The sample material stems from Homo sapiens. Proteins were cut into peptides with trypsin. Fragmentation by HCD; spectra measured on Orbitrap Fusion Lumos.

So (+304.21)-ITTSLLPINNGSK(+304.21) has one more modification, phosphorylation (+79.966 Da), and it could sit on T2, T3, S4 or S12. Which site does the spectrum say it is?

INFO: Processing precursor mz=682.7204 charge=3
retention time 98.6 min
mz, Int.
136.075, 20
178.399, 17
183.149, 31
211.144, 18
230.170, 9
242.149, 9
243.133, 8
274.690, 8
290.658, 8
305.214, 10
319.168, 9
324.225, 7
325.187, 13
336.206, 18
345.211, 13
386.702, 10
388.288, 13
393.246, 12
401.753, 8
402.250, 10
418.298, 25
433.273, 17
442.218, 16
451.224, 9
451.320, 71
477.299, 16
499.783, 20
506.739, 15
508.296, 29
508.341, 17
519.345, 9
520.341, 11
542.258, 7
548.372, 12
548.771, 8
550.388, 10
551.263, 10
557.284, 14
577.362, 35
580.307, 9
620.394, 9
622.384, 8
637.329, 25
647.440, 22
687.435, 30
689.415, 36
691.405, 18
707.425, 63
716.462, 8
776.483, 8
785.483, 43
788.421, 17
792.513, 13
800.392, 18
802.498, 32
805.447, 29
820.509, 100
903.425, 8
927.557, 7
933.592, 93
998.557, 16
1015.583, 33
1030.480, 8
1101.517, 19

It is S12, and not S4, that fits b4 at 707.425, b5 at 820.509 and b6 at 933.592. The modification must be on S12, not on T3, to fit b4 at 707.425, b5 at 820.509 and b6 at 933.592. Take b4 at 707.425, b5 at 820.509 and b6 at 933.592: this evidence fits S12 and not T2. The modification lies on S12, hence (+304.21)-ITTSLLPINNGS(+79.97)K(+304.21).

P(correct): 99%
Explained peaks: 451.32 y1, 903.43 y5, 557.28 y7^2, 418.30 b1, 519.35 b2, 620.39 b3, 707.43 b4, 820.51 b5, 933.59 b6, 520.34 y2-H3PO4, 577.36 y3-H3PO4, 691.41 y4-H3PO4, 805.45 y5-H3PO4, 1015.58 y7-H3PO4, 508.30 y7-H3PO4^2, 548.77 y7-NH3^2, 689.42 b4-H2O, 802.50 b5-H2O, 792.51 a5, 183.15 internal LP-CO, 211.14 internal LP, 324.23 internal LLP, 325.19 internal PIN, 305.21 intact tag